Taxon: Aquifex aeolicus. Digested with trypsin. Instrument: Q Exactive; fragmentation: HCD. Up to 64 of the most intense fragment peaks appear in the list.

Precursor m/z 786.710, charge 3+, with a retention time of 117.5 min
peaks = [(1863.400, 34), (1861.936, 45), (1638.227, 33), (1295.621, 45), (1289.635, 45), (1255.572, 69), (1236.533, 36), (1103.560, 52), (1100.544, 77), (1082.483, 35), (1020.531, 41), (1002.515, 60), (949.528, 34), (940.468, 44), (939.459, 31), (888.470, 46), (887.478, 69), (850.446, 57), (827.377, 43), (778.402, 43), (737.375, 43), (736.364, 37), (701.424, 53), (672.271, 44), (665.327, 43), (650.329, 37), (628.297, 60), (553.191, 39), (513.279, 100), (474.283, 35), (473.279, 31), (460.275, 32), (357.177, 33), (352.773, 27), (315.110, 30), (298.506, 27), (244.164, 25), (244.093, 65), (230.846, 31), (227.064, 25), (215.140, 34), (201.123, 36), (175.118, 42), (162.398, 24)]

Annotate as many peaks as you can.
y4	460.28
y6	701.42
y8	887.48
y9	1002.52
y10	1103.56
y12	1289.64
b3	244.09
b4	357.18
b5	513.28
b8	827.38
b9	940.47
b12	1255.57
b12^2+	628.30
b7-17	650.33
PGC(cam) internal	315.11
PGC(cam)IED internal	672.27

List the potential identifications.
GDALRPGC(cam)IEDATDDAQLAELK (prob. 0.99)